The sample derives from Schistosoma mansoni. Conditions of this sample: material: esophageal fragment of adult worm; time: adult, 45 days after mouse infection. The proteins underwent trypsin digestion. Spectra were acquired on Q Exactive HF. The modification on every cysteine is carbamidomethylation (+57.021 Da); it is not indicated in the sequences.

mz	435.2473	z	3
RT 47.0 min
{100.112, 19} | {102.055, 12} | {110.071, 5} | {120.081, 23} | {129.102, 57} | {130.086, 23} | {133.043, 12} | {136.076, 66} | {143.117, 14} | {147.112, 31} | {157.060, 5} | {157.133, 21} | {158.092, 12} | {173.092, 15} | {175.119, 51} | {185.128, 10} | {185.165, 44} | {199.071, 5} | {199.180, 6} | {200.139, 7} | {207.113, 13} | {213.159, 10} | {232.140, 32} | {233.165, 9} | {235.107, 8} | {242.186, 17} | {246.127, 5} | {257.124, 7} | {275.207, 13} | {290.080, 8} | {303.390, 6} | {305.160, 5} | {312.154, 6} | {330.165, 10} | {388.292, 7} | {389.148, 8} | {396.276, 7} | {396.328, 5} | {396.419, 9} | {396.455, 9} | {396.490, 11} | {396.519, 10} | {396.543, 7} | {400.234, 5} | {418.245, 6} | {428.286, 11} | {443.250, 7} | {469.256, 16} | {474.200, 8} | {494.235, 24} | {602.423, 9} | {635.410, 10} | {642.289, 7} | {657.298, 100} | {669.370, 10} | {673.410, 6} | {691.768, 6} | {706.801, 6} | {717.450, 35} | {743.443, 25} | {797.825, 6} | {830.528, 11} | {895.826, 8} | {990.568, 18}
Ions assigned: 147.11 y1, 275.21 y2, 388.29 y3, 602.42 y5, 717.45 y6, 830.53 y7, 990.57 y8, 185.13 b2, 474.20 b4, 129.10 y1-H2O, 130.09 y1-NH3, 157.13 a2, 102.06 imm E, 133.04 imm C(cam)
First choice: LAECLDTILKK
Match confidence: 0.99
Could also be: nothing close
PTMs: only the fixed ones
Chemical formula: C57H102N14O18S
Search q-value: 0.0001
Protein's organism: Schistosoma mansoni
Residues whose order the peaks leave open: L1-A2, T7-I8